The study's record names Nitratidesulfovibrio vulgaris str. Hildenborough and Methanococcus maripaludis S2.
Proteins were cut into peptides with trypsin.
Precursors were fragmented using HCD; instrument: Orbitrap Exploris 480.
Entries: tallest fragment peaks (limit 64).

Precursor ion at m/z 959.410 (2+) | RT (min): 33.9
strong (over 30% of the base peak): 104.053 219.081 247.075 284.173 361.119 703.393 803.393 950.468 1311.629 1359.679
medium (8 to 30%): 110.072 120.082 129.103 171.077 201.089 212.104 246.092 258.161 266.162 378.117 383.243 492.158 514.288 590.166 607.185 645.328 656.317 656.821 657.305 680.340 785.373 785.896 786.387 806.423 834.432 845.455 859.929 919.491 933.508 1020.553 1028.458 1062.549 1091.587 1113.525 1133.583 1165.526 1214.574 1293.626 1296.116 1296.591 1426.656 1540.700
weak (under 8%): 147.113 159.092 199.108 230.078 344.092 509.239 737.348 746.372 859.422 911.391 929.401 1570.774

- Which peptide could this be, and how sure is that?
  DMMNDPTYFGTMMVHK [firm]

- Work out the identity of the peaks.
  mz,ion
104.053,immonium M
110.072,immonium H
120.082,immonium F
129.103,y1-18
147.113,y1
199.108,internal PT
219.081,a2
230.078,internal ND
246.092,internal MN
247.075,b2
266.162,y2-18
284.173,y2
361.119,internal MND
378.117,b3
383.243,y3
492.158,b4
509.239,internal PTYF
514.288,y4
590.166,b5-17
607.185,b5
645.328,y5
656.317,y11^2+
656.821,y11^2+ iso1
746.372,y6
803.393,y7
950.468,y8
1113.525,y9
1214.574,y10
1293.626,y11-18
1311.629,y11
1426.656,y12
1540.700,y13
Apparently also in the isolation window: AEFPNPEAEVMPGQFVR (2+, m/z 959.47): b2 201.089, y6 703.393, y7 834.432, y9 1062.549, y10 1133.583, y12 1359.679, y14 1570.774